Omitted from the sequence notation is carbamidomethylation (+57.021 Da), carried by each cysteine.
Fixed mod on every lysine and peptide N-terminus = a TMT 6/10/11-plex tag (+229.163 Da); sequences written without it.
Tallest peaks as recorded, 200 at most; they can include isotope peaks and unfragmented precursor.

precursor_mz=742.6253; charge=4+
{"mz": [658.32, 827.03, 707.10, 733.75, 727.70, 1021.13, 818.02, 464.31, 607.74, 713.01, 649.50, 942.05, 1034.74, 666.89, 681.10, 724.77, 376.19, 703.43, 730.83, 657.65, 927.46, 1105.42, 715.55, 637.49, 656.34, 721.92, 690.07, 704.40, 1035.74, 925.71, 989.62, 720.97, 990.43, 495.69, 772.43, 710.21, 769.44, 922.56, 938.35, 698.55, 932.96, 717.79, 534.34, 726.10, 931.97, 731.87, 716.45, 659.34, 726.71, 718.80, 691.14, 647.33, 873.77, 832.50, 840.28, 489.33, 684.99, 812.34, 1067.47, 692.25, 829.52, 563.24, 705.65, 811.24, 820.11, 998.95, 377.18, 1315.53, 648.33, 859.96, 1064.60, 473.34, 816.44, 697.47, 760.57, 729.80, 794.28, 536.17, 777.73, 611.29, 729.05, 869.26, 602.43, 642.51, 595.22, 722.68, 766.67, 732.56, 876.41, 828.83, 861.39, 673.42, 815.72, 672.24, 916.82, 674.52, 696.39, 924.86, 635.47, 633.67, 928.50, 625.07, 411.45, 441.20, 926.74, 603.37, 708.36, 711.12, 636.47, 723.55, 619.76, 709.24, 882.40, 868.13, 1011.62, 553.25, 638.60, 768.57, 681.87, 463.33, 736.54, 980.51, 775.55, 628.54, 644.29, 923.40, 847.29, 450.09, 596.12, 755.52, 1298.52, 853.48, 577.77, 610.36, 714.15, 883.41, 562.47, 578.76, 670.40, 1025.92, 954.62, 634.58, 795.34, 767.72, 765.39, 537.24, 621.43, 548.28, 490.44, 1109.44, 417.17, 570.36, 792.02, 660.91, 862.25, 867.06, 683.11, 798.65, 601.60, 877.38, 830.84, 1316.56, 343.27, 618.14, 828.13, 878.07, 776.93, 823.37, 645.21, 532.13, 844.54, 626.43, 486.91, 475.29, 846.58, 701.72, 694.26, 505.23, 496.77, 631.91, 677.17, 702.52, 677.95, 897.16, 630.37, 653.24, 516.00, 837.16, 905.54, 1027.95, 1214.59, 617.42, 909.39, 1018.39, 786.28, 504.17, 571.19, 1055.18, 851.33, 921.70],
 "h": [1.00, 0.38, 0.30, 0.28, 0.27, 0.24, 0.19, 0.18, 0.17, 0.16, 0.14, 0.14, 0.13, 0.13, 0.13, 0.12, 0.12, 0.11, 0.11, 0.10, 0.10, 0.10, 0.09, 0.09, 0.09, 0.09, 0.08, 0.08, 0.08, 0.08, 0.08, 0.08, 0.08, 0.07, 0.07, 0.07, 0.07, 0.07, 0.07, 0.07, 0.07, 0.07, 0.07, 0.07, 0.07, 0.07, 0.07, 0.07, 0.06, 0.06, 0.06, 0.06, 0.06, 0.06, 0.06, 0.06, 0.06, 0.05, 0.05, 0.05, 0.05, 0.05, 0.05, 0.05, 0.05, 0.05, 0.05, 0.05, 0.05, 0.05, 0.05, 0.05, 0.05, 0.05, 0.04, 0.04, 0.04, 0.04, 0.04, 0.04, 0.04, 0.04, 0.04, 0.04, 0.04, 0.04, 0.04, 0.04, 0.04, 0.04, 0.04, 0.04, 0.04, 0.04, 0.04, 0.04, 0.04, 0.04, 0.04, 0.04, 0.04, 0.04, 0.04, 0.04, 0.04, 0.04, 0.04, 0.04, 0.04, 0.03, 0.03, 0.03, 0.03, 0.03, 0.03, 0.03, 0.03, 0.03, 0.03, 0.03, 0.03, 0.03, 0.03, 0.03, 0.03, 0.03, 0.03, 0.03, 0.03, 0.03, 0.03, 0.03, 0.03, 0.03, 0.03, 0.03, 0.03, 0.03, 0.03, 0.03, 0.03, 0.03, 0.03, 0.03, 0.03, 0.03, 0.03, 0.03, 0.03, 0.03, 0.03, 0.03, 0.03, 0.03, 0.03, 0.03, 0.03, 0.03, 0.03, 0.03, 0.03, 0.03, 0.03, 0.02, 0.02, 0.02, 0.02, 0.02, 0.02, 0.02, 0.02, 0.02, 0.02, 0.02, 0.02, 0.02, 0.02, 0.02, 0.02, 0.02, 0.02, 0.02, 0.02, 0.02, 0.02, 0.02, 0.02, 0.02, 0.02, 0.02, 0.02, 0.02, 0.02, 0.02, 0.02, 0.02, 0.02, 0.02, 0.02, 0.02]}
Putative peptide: CVLTHSPTWIIDPIDGTCNFVHR
How sure: firm
Modified residues: only the fixed ones
Monoisotopic mass: 2966.4734 Da
Backbone bonds with an ion: 7 of 22
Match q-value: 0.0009
Protein's organism: Homo sapiens
Observed mass: 2966.472 Da
Residues the ladder does not order: C1-V2, L3-T4, H5-S6, P7-W9, I11-D12, P13-I14, D15-R23
Fragment matches:
y9	1105.42
y11²⁺	658.32
y17²⁺	1021.13
y17³⁺	681.10
b2	489.33
b4	703.43
b6	927.46
b6²⁺	464.31
b9²⁺	656.34
b10²⁺	713.01
b12²⁺	827.03
y11-H2O²⁺	649.50
b12-H2O²⁺	818.02
b6 isotope	928.50

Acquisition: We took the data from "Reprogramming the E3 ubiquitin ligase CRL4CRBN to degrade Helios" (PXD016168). The biological source of the sample is Homo sapiens. Sample conditions: run type: fraction series; strain: Jurkat; material: cells; health: T-cell acute lymphoblastic leukemia cell line; time: 4 hours; tmt channels: vehicle (DMSO) x3, ALV1 1 µM, ALV2 1 µM; fraction: 4. The proteins had been digested by trypsin. Data were collected with CID fragmentation on Orbitrap Fusion Lumos. The fragment scans are low resolution (about ±0.5 m/z).